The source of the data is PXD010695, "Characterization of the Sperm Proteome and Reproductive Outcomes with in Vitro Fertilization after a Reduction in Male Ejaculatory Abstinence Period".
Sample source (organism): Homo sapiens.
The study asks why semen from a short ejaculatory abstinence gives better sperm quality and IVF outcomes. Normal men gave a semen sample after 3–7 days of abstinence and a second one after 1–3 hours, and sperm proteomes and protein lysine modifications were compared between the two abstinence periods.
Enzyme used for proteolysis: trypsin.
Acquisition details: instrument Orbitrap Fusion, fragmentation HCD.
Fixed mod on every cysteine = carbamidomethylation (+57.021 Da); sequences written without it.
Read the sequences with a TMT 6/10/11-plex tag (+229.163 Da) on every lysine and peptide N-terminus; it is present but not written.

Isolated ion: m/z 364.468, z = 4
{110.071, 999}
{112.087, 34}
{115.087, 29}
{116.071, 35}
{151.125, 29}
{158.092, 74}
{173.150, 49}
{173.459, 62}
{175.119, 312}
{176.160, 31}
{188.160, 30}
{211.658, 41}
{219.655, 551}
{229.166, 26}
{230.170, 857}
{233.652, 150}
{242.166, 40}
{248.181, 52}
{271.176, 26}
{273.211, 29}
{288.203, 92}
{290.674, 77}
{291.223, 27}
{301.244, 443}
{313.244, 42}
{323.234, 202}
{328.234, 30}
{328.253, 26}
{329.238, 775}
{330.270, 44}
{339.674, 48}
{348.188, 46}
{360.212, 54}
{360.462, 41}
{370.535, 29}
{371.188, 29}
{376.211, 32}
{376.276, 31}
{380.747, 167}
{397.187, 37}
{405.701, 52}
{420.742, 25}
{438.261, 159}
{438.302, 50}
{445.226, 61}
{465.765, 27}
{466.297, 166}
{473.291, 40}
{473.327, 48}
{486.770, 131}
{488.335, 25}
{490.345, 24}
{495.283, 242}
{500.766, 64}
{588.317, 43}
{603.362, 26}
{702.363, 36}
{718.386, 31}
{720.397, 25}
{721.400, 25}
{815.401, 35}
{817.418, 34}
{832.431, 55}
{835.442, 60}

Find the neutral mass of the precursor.
Taking the proton mass 1.00728 off the m/z and then multiplying by 4 gives 1453.843 Da.

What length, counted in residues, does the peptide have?
The peptide has 8 residues.

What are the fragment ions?
175.119 y1 +R | 288.203 y2 +L | 323.234 y3(2+) +K | 380.747 y4(2+) +D | 438.261 y5(2+) +D | 495.283 y6(2+) +N | 376.211 y7(3+) +H | 329.238 b1 +V | 466.297 b2 +H | 233.652 b2(2+) | 290.674 b3(2+) +N | 348.188 b4(2+) +D | 405.701 b5(2+) +D | 158.092 y1-NH3 | 271.176 y2-NH3 | 486.770 y6-NH3(2+) | 339.674 b4-NH3(2+) | 397.187 b5-NH3(2+) | 301.244 a1 | 438.302 a2 | 360.212 parent-NH3(4+) | 473.291 internal DK | 588.317 internal DDK | 702.363 internal NDDK | 110.071 Imm-H | 112.087 Imm-R-NH3 | 230.170 whole tag | 360.462 parent-NH3(4+) isotope

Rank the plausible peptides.
VHNDDKLR
How sure: 99%

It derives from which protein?
Glutathione S-transferase C-terminal domain-containing protein (GSTCD, Q8NEC7), residues 189 to 196.

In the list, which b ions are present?
b1, b2, b3, b4 and b5.

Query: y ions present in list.
y1, y2, y3, y4, y5, y6 and y7.

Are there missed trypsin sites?
1 skipped, after K6.